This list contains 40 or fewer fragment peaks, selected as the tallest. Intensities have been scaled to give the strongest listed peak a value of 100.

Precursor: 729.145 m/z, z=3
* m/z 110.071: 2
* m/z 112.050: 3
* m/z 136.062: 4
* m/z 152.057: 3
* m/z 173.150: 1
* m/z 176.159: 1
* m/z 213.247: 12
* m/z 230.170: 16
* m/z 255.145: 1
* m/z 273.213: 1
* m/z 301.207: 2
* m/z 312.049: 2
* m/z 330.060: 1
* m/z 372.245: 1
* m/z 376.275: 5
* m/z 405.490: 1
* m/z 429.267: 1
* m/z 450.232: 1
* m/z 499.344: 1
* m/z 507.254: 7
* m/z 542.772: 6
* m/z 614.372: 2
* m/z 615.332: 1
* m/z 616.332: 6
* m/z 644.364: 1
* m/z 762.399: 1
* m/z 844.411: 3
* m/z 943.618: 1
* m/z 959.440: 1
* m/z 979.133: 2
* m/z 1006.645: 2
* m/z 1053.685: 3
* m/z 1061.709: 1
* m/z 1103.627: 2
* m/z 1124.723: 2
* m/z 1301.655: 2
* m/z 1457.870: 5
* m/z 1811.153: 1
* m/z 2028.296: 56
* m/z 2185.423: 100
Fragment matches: 376.28 (y1), 1061.71 (y6), 301.21 (b1), 372.25 (b2), 429.27 (b3), 1053.69 (b7), 1124.72 (b8), 273.21 (a1), 2185.42 (p), 230.17 (tag ion)
Shortlist:
- (tmt)-AAGK(tmt)GPLATGGIK(tmt)K(tmt), 90%
Modifications: a TMT 6/10/11-plex tag on the N-terminus, a TMT 6/10/11-plex tag on K4, a TMT 6/10/11-plex tag on K13 and a TMT 6/10/11-plex tag on K14
Formula: C88[13C]16H181N21[15N]4O24
Monoisotopic mass: 2184.4129 Da
Share of listed intensity explained: 50%
Protein: Translation machinery-associated protein 7 (TMA7, Q9Y2S6)
Protein's organism: Homo sapiens
Measured neutral mass: 2184.413 Da
Order taken from the database: K4-L7, T9-K13

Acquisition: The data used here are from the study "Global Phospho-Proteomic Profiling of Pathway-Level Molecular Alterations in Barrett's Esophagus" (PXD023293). organism=Homo sapiens. Experimental condition: material: esophageal biopsy; multiplexed: Barrett's esophagus, paired adjacent normal and non-Barrett's control biopsies. Enzymatic digestion was performed using trypsin. The mass spectrometer used for acquisition was Q Exactive HF-X. Processing: isotope clusters collapsed and converted to charge 1; other peaks left as measured.